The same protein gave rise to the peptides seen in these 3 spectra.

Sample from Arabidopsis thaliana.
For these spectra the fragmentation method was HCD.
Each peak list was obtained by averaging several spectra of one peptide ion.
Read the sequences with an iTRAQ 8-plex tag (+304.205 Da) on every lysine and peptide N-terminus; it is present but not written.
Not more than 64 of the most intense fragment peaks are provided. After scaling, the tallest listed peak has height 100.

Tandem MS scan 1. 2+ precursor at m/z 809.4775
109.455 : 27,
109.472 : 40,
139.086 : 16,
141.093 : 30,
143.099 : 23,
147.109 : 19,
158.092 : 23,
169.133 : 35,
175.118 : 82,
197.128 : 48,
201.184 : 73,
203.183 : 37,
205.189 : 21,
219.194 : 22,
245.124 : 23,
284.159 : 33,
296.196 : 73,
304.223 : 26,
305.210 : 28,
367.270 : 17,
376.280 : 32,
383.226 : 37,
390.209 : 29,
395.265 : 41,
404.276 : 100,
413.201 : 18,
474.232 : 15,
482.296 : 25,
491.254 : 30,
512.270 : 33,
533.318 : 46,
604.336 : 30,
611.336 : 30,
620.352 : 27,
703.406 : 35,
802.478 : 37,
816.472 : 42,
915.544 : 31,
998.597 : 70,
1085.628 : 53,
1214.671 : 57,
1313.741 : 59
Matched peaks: 175.12: y1 +R | 390.21: y4 +GAS | 491.25: y5 +T | 604.34: y6 +I | 703.41: y7 +V | 802.48: y8 +V | 998.60: y10 +PV | 1085.63: y11 +S | 1214.67: y12 +E | 404.28: b1 +V | 533.32: b2 +E | 620.35: b3 +S | 816.47: b5 +PV | 915.54: b6 +V | 158.09: y1-NH3 | 245.12: y2-NH3 | 474.23: y5-NH3 | 376.28: a1 | 169.13: internal-PV-CO | 197.13: internal-PV | 284.16: internal-SPV | 296.20: internal-PVV | 383.23: internal-SPVV | 395.27: internal-PVVV | 413.20: internal-ESPV | 305.21: tag ion
Ranked matches:
1. VESPVVVITGASR 99%

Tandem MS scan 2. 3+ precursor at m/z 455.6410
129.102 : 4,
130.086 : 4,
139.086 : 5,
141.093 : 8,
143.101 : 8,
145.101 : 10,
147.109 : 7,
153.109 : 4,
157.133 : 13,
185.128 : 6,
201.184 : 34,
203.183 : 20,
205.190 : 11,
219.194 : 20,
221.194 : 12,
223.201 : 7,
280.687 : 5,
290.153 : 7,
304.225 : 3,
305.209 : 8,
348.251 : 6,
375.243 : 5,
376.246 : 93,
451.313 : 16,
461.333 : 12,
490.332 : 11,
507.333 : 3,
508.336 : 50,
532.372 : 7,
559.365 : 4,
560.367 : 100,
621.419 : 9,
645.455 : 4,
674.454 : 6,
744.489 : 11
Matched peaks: 451.31: y1 +K | 508.34: y2 +G | 621.42: y3 +L | 376.25: b1 +A | 560.37: b3 +IA | 744.49: b5 +LA | 490.33: y2-H2O | 674.45: y4-H2O | 348.25: a1 | 461.33: a2 | 532.37: a3 | 157.13: internal-IA-CO | 185.13: internal-IA | 305.21: tag ion
Ranked matches:
1. AIALALGK 99%

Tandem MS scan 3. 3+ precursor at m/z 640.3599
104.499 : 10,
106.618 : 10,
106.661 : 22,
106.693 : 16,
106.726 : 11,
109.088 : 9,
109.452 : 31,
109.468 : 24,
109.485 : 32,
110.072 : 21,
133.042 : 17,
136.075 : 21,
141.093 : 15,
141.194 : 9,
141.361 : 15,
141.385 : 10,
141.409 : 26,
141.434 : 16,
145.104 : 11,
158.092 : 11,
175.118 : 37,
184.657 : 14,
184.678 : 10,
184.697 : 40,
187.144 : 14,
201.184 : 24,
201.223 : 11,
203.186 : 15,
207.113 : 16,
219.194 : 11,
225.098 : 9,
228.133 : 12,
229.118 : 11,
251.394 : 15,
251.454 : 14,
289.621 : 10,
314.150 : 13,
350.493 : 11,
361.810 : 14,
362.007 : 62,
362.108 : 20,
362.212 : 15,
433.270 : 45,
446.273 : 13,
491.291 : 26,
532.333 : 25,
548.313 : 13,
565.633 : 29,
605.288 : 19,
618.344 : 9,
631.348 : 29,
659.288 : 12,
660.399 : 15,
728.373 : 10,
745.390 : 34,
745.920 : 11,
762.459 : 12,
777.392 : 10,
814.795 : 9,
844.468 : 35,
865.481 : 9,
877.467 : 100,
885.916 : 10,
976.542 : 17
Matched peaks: 175.12: y1 +R | 446.27: y4 +GIT | 631.35: y6 +NA | 745.39: y7 +N | 844.47: y8 +V | 491.29: b1 +W | 548.31: b2 +G | 762.46: b4 +TI | 877.47: b5 +D | 976.54: b6 +V | 158.09: y1-NH3 | 728.37: y7-NH3
Ranked matches:
1. WGTIDVVVNNAGITR 99%

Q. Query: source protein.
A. 3-oxoacyl-[acyl-carrier-protein] reductase, chloroplastic (At1g24360, P33207).

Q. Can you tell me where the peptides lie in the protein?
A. VESPVVVITGASR (74-86), AIALALGK (91-98), WGTIDVVVNNAGITR (152-166).

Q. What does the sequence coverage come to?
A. Sequence coverage is 11% (36 of 319 residues).